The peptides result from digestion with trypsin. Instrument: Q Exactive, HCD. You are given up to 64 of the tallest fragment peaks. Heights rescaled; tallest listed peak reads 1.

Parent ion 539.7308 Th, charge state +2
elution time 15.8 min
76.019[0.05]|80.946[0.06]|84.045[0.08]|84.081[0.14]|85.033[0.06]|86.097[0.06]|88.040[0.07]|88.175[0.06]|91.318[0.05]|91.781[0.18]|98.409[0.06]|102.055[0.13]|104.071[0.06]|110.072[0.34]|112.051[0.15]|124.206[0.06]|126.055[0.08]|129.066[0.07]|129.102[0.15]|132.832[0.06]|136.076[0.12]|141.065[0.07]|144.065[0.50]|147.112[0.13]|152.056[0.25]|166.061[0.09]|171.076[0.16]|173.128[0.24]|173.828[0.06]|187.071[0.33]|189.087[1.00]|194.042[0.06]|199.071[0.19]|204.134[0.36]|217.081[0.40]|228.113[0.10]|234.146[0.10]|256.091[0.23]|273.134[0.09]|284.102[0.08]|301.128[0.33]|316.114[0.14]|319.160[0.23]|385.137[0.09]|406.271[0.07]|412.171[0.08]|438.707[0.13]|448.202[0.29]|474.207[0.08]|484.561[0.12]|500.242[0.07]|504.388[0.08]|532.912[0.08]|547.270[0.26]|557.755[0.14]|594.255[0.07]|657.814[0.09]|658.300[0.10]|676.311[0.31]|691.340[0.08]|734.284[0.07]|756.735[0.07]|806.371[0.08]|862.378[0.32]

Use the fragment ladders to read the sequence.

The precursor at m/z 539.7308 with charge 2+ has a neutral mass of 1077.447 Da.

y ions in order from the C-terminus, measured from water plus a proton (19.018):
y1 147.112: +128.094 = K
y2 204.134: +57.022 = G
y3 319.160: +115.026 = D
y4 448.202: +129.042 = E
y5 547.270: +99.068 = V
y6 676.311: +129.041 = E
y ion 862.378: +186.067 = maybe W, or A + D, or E + G; order not shown
Step from the last y ion to MH+: 216.08 = maybe D + T, or E + S; order not shown

Putting the steps together: [216.08][186.067]EVEDGK. This is not a full sequence.

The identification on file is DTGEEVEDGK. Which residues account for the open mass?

216.08 = DT (calculated 216.075)
186.067 = GE (calculated 186.064)
Its calculated mass is 1077.446 Da, and the precursor gives 1077.447.

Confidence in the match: 0.99
Annotated peaks:
| m/z | ion |
|---|---|
| 147.112 | y1 |
| 204.134 | y2 |
| 319.160 | y3 |
| 448.202 | y4 |
| 547.270 | y5 |
| 676.311 | y6 |
| 862.378 | y8 |
| 217.081 | b2 |
| 129.102 | y1-H2O |
| 658.300 | y6-H2O |
| 199.071 | b2-H2O |
| 256.091 | b3-H2O |
| 385.137 | b4-H2O |
| 88.040 | a1 |
| 189.087 | a2 |
| 187.071 | GE internal |
| 316.114 | GEE internal |
| 84.045 | Imm-E-H2O |
| 84.081 | Imm-K-NH3 |
| 102.055 | Imm-E |